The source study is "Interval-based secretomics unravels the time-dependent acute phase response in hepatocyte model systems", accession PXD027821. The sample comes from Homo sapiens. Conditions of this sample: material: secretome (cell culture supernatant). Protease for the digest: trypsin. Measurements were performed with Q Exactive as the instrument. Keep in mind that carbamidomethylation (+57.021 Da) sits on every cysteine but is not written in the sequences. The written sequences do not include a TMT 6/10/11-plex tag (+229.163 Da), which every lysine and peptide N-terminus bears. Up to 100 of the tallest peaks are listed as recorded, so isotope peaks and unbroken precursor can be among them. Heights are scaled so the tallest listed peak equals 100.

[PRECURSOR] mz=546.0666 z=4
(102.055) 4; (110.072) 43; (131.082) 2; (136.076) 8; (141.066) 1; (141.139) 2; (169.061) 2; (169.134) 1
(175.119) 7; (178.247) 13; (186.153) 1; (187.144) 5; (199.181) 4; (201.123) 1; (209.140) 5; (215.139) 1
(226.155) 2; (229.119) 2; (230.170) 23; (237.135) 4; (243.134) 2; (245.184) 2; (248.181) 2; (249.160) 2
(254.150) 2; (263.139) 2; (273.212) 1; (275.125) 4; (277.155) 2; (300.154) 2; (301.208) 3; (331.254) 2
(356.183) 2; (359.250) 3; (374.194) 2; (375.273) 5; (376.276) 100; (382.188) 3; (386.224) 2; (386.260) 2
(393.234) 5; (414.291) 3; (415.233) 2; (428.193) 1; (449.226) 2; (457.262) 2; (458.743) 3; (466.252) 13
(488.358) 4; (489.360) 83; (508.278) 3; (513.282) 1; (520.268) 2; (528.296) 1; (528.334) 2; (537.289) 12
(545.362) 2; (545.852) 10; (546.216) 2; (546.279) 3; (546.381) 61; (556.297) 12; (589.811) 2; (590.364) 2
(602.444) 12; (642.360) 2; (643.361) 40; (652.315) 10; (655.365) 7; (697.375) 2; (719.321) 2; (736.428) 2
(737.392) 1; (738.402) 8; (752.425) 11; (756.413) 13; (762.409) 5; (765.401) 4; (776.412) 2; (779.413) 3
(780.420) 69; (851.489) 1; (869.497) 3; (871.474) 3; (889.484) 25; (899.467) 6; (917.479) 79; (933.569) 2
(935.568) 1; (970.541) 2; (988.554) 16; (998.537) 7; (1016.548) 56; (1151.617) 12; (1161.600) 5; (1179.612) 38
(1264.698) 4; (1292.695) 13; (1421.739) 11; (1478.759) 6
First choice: ALNDHHVYLEGTLLK
How sure: 0.99
Modified residues: only the fixed ones | Monoisotopic mass: 2180.2359 Da | Precursor error: +0.6 ppm | Cleavages seen: 14 of 14 | Protein match: Fructose-bisphosphate aldolase B (ALDOB, P05062) | Organism: Homo sapiens | Precursor neutral mass: 2180.237 Da | Residues the ladder does not order: none
Labelled peaks: 376.276 y1 | 489.360 y2 | 245.184 y2^2 | 602.444 y3 | 301.208 b1 | 414.291 b2 | 528.334 b3 | 643.361 b4 | 780.420 b5 | 917.479 b6 | 1016.548 b7 | 1179.612 b8 | 1292.695 b9 | 1421.739 b10 | 1478.759 b11 | 359.250 y1-NH3 | 762.409 b5-H2O | 899.467 b6-H2O | 998.537 b7-H2O | 1161.600 b8-H2O | 273.212 a1 | 752.425 a5 | 889.484 a6 | 988.554 a7 | 1151.617 a8 | 1264.698 a9 | 187.144 TL-CO internal | 209.140 HV-CO internal | 215.139 TL internal | 237.135 HV internal | 243.134 LE internal | 249.160 YL-CO internal | 263.139 VY internal | 275.125 HH internal | 277.155 YL internal | 300.154 LEG internal | 374.194 HHV internal | 513.282 HVYL internal | 102.055 imm(E) | 110.072 imm(H) | 136.076 imm(Y) | 230.170 whole tag